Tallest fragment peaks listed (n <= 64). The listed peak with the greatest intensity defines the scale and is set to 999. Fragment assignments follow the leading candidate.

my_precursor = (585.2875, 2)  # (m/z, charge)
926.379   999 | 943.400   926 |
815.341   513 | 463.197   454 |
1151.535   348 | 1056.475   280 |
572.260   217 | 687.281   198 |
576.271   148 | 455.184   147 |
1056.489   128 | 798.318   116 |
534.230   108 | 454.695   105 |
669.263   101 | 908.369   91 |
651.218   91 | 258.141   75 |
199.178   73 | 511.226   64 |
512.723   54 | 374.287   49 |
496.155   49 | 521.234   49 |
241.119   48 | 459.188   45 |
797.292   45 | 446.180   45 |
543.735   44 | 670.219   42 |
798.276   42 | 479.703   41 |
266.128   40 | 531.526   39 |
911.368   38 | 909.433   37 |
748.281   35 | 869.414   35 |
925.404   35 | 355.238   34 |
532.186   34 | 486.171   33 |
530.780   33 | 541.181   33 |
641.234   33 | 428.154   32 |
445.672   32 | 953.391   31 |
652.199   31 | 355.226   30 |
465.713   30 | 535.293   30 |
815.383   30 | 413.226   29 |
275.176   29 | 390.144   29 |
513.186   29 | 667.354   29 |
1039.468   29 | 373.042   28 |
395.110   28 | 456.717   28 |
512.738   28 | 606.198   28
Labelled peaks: 275.176 (y2), 572.260 (y4), 687.281 (y5), 815.341 (y6), 943.400 (y7), 1056.489 (y8), 355.238 (b3), 258.141 (y2-NH3), 798.318 (y6-NH3), 925.404 (y7-H2O), 926.379 (y7-NH3), 463.197 (y7-H2O²⁺), 1039.468 (y8-NH3), 199.178 (a2), 532.186 (int(QQDC[+57.0215])), 541.181 (int(QDC[+57.0215]H))
Plausible peptides:
1. LLQQDC[+57.0215]HQK, very high
Modified residues: carbamidomethylation on C6
Calculated monoisotopic mass: 1168.5659 Da
Mass error: -4.7 ppm
From protein: CD81 antigen (Cd81, P35762)
Order not fixed by the main ion series: C6-H7, Q8-K9

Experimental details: Organism: Mus musculus. Recorded for this sample: health: AL amyloidosis; material: heart; extract: purified amyloid fibrils. Digestion was done with trypsin. The mass spectrometer was timsTOF Pro 2.